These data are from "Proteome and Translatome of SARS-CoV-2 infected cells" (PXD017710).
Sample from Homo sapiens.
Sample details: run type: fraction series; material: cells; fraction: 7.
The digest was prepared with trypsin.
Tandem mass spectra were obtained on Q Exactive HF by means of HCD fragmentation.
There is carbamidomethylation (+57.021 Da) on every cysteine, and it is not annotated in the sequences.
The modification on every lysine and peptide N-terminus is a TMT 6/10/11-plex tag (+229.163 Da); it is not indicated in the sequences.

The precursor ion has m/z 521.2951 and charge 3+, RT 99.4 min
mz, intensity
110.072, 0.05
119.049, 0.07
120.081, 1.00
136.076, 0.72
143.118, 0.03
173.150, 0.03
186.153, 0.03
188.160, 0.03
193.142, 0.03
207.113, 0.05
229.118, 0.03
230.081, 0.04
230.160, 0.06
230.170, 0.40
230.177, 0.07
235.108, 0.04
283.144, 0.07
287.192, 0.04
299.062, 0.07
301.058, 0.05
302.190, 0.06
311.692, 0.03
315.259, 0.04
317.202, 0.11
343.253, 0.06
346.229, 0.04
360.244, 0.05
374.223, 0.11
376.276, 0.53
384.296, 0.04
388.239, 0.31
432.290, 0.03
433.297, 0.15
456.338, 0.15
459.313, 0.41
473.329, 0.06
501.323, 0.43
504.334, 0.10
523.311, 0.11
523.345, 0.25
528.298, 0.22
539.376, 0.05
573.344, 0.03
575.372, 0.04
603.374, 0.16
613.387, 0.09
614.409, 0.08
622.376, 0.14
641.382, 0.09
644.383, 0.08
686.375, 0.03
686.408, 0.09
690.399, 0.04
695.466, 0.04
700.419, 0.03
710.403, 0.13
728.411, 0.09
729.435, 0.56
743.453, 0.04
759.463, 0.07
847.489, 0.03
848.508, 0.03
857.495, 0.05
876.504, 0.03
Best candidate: SALLDFYM(+15.99)K, 99%
Elemental formula: C67[13C]8H118N12[15N]2O19S | Calculated monoisotopic mass: 1560.8627 Da | Error: +0.5 ppm | Intensity explained: 61% | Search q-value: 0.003 | Source protein: Stalled ribosome sensor GCN1 (GCN1, Q92616)
Matched peaks: 120.081 = immonium F, 136.076 = immonium Y, 229.118 = internal LD, 230.170 = intact tag, 317.202 = b1, 360.244 = a2, 376.276 = y1, 388.239 = b2, 459.313 = y2-CH4SO, 473.329 = a3, 501.323 = b3, 523.311 = y2, 614.409 = b4, 622.376 = y3-CH4SO, 686.375 = y3, 729.435 = b5, 848.508 = a6, 876.504 = b6